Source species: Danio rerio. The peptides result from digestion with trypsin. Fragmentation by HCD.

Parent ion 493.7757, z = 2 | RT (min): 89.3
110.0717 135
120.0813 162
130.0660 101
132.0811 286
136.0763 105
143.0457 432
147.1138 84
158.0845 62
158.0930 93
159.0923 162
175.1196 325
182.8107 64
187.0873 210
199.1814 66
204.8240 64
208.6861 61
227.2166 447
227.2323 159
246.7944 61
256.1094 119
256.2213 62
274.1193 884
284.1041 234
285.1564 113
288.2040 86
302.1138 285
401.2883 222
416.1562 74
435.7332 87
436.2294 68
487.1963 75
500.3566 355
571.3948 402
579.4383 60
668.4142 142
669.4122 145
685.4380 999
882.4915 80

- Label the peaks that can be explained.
  685.4380 y6 | 274.1193 a2 | 571.3948 y5 | 500.3566 y4 | 175.1196 y1 | 302.1138 b2 | 284.1041 b2-H2O | 401.2883 y3 | 159.0923 immonium W | 668.4142 y6-NH3 | 285.1564 int NAV | 158.0930 y1-NH3 | 288.2040 y2 | 487.1963 b4 | 416.1562 b3

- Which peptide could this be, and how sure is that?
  {"DWNAVLLR": "99%"}